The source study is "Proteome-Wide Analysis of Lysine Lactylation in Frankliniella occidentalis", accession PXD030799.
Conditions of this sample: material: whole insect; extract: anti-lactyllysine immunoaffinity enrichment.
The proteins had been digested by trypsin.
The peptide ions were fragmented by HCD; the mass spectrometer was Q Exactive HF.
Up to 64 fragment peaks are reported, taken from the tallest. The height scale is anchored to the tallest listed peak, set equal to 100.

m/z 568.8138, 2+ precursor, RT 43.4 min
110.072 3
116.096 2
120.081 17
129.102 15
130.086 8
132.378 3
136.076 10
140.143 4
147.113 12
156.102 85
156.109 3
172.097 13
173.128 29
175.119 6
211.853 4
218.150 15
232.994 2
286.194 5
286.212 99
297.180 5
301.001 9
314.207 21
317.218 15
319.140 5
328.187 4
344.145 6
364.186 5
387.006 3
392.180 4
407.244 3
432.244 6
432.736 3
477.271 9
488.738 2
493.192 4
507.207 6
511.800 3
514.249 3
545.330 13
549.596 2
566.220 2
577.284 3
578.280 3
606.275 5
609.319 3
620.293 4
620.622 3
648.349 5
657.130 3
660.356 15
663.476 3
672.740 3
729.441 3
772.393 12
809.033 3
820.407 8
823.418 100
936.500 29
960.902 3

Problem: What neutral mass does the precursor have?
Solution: 1135.613 Da, from (m/z − 1.00728) × 2.

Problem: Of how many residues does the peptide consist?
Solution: Residue count: 9.

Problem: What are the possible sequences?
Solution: K(lac)LYDIDVAK (0.90)

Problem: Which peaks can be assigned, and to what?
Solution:
823.418: y7
286.212: a2
173.128: a1
936.500: y8
314.207: b2
660.356: y6
218.150: y2
129.102: y1-18
317.218: y3
545.330: y5
147.113: y1
136.076: Imm-Y
477.271: b3
130.086: y1-17
820.407: b6
432.244: y4
507.207: internal YDID
344.145: internal DID
297.180: b2-17
392.180: internal LYD
328.187: internal IDV

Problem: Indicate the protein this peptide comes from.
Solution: 60S ribosomal protein L23a (LOC113206038, A0A6J1SEI7, Frankliniella occidentalis), residues 240 to 248; it is shared, with other genes numbering 1.

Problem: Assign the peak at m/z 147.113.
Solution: m/z 147.113 represents y1, namely the last residue (K), charge 1+.

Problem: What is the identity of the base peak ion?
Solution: Ion y7 is the peak at m/z 823.418: the last 7 residues (YDIDVAK), charge 1+.

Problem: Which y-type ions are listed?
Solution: y1, y2, y3, y4, y5, y6, y7 and y8.